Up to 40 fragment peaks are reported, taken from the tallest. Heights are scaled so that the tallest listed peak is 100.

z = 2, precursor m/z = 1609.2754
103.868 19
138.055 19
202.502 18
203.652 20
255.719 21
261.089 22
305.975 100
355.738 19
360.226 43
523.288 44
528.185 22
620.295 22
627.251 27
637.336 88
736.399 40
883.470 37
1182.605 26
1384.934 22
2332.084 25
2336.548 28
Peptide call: SEMESVLAQLDNYGQQELADLFVNYNVK
ID confidence: 60%
Other possibilities: none in contention
Measured neutral mass: 3216.536 Da
Annotation:
103.868 19 ?
138.055 19 ?
202.502 18 ?
203.652 20 ?
255.719 21 ?
261.089 22 int EM
305.975 100 ?
355.738 19 ?
360.226 43 y3
523.288 44 y4
528.185 22 ?
620.295 22 y5-NH3
627.251 27 ?
637.336 88 y5
736.399 40 y6
883.470 37 y7
1182.605 26 y10
1384.934 22 ?
2332.084 25 ?
2336.548 28 ?

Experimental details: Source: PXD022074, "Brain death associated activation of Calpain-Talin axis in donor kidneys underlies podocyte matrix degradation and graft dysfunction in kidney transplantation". Origin (species): Homo sapiens. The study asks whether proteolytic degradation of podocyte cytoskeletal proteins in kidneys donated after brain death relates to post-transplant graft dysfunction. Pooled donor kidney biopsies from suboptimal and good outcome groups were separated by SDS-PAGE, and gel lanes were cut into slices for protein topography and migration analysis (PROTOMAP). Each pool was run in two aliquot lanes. The enzyme used for digestion was trypsin. Acquisition was done on Q Exactive HF.